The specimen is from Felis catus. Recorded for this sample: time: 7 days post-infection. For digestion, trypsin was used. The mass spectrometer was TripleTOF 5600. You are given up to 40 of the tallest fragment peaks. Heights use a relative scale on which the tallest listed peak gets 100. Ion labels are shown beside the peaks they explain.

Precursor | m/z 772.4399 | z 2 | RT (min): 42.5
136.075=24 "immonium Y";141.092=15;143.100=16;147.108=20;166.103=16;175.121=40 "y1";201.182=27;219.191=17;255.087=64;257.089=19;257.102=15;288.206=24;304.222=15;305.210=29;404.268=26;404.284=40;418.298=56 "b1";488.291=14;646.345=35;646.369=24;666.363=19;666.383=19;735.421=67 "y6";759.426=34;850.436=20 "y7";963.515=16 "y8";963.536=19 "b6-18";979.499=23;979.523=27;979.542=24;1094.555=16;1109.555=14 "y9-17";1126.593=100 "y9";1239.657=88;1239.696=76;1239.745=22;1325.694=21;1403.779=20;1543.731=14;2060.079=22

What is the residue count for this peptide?
It has 10 residues.

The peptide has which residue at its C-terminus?
Residue: arginine (R).

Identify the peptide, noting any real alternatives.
{"[iTRAQ8plex]-IYLDTAQIFR": "99%"}

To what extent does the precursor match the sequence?
Theoretical m/z 772.4429; mass error -3.9 ppm.

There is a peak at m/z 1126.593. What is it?
m/z 1126.593 corresponds to y9, i.e. the last 9 residues (YLDTAQIFR), charge 1+.

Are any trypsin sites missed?
No, none.

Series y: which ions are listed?
y1, y6, y7, y8 and y9.